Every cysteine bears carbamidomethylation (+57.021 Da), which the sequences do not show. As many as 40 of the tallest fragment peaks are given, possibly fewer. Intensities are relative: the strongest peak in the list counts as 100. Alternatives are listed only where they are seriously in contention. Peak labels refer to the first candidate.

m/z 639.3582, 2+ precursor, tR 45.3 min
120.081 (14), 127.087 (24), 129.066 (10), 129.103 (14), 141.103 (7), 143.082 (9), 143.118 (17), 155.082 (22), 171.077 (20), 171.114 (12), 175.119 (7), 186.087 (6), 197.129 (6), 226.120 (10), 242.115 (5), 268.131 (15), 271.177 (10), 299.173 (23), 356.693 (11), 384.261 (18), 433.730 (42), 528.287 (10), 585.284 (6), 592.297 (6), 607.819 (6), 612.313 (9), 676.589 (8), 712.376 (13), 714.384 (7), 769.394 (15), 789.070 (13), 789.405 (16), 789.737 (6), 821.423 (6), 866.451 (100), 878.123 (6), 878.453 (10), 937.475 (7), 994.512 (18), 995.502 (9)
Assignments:
175.119 y1
528.287 y6
712.376 y8
356.693 y8++
769.394 y9
866.451 y10
433.730 y10++
937.475 y11
994.512 y12
171.114 b2
143.118 a2
127.087 internal-PG-CO
129.066 internal-GA
155.082 internal-PG
226.120 internal-GAP
242.115 internal-GPS
Suggested sequence: GILGAPGPSGPAGAR
Probability: 99%
Modified residues: none | Elemental formula: C55H92N18O17 | Precursor mass error: +10.2 ppm | Bond coverage: 8 of 14 | Source protein: Collagen alpha-2(I) chain (COL1A2, A0ABM5GML4) | Species: Pogona vitticeps | Order not shown by the fragments: G1-I2, P8-S9, G10-A14

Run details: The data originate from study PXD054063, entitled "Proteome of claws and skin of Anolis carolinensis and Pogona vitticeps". Organisms in this study: Anolis carolinensis and Pogona vitticeps. The peptides come from proteins digested with trypsin. MS2 spectra: HCD, acquired on Orbitrap Exploris 480.